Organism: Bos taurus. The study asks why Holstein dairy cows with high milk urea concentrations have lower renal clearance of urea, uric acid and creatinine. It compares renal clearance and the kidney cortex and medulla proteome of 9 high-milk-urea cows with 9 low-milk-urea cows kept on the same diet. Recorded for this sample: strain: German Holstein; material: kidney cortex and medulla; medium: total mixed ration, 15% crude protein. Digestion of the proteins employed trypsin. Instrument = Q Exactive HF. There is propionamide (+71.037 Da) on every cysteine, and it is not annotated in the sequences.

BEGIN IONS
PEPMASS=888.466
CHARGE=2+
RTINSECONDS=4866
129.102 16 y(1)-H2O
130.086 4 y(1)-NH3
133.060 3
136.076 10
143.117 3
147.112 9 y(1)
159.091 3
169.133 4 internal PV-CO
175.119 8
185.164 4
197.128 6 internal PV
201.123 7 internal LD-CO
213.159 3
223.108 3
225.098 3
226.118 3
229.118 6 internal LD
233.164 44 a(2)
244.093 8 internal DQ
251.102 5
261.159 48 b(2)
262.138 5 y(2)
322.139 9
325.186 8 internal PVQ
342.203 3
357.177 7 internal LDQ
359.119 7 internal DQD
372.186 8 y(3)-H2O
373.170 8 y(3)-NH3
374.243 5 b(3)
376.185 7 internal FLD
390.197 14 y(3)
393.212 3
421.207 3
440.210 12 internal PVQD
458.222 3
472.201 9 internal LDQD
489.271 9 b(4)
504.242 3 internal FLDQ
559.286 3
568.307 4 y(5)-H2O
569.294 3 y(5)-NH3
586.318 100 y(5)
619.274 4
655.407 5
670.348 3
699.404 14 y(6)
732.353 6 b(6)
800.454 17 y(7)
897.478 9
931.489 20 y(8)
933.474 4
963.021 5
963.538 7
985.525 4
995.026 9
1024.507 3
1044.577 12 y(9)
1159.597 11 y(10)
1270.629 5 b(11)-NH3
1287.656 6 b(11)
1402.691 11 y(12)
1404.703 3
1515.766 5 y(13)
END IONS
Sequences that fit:
#1 LFLDQDLMTLPVQDK [near certain]
Modifications: none; Formula: C80H130N18O25S; Monoisotopic mass: 1774.9175 Da; Explained intensity: 79%; Bond coverage: 13 of 14; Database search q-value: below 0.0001; Observed mass: 1774.917 Da